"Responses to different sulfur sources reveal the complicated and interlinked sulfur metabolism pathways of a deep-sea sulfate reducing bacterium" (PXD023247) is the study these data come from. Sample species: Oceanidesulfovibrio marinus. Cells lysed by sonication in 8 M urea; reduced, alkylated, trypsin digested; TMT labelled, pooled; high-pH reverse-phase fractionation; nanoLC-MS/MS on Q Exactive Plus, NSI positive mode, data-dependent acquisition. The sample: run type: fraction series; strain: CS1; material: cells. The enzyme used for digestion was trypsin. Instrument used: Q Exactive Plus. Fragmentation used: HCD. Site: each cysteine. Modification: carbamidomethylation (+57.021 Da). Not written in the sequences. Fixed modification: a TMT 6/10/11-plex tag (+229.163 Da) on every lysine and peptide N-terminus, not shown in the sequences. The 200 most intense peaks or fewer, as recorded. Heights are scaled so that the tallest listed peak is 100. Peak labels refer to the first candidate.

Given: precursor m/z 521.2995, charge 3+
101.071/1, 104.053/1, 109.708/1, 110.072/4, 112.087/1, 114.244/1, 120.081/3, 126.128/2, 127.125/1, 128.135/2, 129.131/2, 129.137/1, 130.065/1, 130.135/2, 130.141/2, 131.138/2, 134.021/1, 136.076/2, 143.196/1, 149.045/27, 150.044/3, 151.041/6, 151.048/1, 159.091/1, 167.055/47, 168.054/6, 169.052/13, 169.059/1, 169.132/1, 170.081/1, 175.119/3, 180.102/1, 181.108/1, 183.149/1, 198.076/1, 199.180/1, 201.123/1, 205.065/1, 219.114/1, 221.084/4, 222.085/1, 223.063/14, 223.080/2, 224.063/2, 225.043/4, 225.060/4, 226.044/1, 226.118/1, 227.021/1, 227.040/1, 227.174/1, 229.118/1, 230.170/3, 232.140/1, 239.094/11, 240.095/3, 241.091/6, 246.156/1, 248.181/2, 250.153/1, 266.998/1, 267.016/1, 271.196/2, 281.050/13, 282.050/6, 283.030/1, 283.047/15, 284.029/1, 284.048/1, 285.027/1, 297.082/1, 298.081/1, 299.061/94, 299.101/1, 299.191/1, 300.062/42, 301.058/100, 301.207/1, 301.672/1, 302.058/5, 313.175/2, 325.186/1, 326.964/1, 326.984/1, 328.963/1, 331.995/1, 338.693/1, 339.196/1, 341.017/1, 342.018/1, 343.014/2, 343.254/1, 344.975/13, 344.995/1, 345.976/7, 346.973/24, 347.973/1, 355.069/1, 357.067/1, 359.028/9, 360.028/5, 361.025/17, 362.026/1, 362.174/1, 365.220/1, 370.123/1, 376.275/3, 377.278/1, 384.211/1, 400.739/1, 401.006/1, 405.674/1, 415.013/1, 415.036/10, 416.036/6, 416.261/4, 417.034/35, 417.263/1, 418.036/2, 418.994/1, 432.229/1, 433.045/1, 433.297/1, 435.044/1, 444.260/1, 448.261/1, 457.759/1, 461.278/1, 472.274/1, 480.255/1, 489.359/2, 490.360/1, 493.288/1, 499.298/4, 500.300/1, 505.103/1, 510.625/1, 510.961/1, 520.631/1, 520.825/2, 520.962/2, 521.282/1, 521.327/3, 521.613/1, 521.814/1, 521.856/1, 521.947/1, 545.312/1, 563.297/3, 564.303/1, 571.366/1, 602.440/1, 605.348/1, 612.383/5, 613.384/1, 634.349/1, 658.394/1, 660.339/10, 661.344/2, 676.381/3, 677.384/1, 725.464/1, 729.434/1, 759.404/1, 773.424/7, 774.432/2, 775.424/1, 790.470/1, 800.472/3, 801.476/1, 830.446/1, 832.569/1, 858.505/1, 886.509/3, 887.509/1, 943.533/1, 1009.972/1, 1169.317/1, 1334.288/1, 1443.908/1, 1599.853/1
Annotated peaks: y1 +R 175.119; y2 +A 246.156; y4 +GL 416.261; y5 +M[Oxidation] 563.297; y6 +I 676.381; y6^2 338.693; b2 +SD 432.229; b3 +I 545.312; b4 +D 660.339; b5 +L 773.424; b6 +I 886.509; y5-64 499.298; y6-64 612.383; y7-64 725.464; imm(M) 104.053; imm(R-17) 112.087; tag ion 230.170; reporter ion 126.128; reporter ion 127.125; reporter ion 128.135; reporter ion 129.131; reporter ion 129.137; reporter ion 130.135; reporter ion 130.141; reporter ion 131.138; y6^2 13C 339.196; y4 13C 417.263; y5-64 13C 500.300; y5 13C 564.303; y6-64 13C 613.384; b4 13C 661.344; y6 13C 677.384; b5 13C 774.432; b6 13C 887.509
Best match: SDIDLIIM[Oxidation]GLAR
Match confidence: 0.90
Other possibilities: n/a
Mods: oxidation on M8
Calculated mass: 1560.8748 Da
Precursor mass error: +1.2 ppm
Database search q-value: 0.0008
Measured neutral mass: 1560.877 Da
Order taken from the database: S1-D2, G9-L10